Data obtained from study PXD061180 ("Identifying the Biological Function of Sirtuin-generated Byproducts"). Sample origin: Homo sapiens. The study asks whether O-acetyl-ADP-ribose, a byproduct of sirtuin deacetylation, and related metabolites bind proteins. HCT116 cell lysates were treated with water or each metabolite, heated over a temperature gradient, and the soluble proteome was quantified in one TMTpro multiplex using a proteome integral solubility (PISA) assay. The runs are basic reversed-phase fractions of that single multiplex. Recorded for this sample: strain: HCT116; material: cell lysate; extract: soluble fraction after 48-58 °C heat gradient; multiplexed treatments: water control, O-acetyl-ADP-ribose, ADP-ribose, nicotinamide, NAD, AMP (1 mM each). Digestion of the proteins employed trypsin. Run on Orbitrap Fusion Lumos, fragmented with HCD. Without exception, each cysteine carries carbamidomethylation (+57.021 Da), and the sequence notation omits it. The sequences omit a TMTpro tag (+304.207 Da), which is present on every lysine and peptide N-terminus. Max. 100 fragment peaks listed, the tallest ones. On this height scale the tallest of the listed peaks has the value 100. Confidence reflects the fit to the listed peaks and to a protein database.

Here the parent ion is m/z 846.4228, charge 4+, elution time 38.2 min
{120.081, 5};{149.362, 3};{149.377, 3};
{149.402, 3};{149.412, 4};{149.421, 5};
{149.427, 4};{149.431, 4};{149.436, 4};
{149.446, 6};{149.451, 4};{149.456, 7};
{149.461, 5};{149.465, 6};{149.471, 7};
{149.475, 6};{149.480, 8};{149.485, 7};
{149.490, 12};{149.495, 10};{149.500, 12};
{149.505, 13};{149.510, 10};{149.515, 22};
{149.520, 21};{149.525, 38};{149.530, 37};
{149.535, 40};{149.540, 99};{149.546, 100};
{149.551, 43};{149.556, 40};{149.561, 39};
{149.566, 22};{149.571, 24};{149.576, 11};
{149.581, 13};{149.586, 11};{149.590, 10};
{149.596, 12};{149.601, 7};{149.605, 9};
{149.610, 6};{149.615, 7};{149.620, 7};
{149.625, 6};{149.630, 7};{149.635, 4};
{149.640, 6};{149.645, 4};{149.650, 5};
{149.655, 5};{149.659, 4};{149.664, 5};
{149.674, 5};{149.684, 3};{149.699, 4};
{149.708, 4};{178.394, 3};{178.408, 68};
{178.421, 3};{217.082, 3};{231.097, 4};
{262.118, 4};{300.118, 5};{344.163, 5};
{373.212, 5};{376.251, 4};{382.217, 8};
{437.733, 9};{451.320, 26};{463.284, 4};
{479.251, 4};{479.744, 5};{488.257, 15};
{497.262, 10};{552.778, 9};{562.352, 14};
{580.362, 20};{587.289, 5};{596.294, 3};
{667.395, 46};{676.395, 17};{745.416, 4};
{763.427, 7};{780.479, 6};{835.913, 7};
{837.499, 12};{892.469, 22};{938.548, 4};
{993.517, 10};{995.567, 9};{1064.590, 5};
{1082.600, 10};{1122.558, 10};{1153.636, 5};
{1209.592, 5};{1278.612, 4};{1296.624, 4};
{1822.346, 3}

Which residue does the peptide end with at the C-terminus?
K (lysine).

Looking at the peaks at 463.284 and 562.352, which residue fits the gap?
Subtraction gives 99.068, which matches the residue mass of valine (V) (99.068).

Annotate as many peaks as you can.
[(451.320, "y1+ +K"), (580.362, "y2+ +E"), (667.395, "y3+ +S"), (780.479, "y4+ +L"), (837.499, "y5+ +G"), (938.548, "y6+ +T"), (995.567, "y7+ +G"), (1082.600, "y8+ +S"), (1153.636, "y9+ +A"), (376.251, "b1+ +A"), (463.284, "b2+ +S"), (562.352, "b3+ +V"), (676.395, "b4+ +N"), (763.427, "b5+ +S"), (892.469, "b6+ +E"), (993.517, "b7+ +T"), (1122.558, "b8+ +E"), (1209.592, "b9+ +S"), (1296.624, "b10+ +S"), (1064.590, "y8-H2O+"), (745.416, "b5-H2O+"), (1278.612, "b10-H2O+"), (120.081, "immonium F")]

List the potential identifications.
ASVNSETESSFNINENTTASGTGLSEK
How sure: 99%